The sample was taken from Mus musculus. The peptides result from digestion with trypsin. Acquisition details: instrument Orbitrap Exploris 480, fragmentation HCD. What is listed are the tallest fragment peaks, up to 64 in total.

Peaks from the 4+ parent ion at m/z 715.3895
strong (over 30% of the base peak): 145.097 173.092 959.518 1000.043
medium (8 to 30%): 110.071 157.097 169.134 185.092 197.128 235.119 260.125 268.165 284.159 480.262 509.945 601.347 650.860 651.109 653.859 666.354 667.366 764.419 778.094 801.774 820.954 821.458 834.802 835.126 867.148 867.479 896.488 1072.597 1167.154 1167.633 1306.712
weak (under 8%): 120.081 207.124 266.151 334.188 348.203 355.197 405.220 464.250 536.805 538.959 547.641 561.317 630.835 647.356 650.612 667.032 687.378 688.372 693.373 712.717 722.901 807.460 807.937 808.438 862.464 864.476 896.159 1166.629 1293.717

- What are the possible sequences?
  TASPVAPVHPPIQWAPHLPGLMC[+57.0215]LLR, 99%

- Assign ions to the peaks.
  110.071 = Imm-H; 145.097 = a2; 157.097 = int SP-CO; 169.134 = int PV-CO; 173.092 = b2; 185.092 = int SP; 197.128 = int PV; 207.124 = int HP-CO; 235.119 = int HP; 260.125 = b3; 266.151 = int SPV-H2O; 268.165 = int PVA; 284.159 = int SPV; 334.188 = int PVH; 348.203 = int PHL; 355.197 = int ASPV; 480.262 = y8(2+); 536.805 = y9(2+); 561.317 = y4; 601.347 = int PVAPVH; 650.612 = y23(4+); 650.860 = y23(4+) isotope; 651.109 = y23(4+) 2nd isotope; 653.859 = y11(2+); 667.032 = y17(3+); 667.366 = y17(3+) isotope; 693.373 = int PPIQWA; 712.717 = y18(3+); 778.094 = y20(3+); 801.774 = y21(3+); 834.802 = y22(3+); 862.464 = y7; 867.148 = y23(3+); 867.479 = y23(3+) isotope; 896.159 = y24(3+); 896.488 = y24(3+) isotope; 959.518 = y8; 1000.043 = y17(2+); 1072.597 = y9; 1166.629 = y20(2+); 1306.712 = y11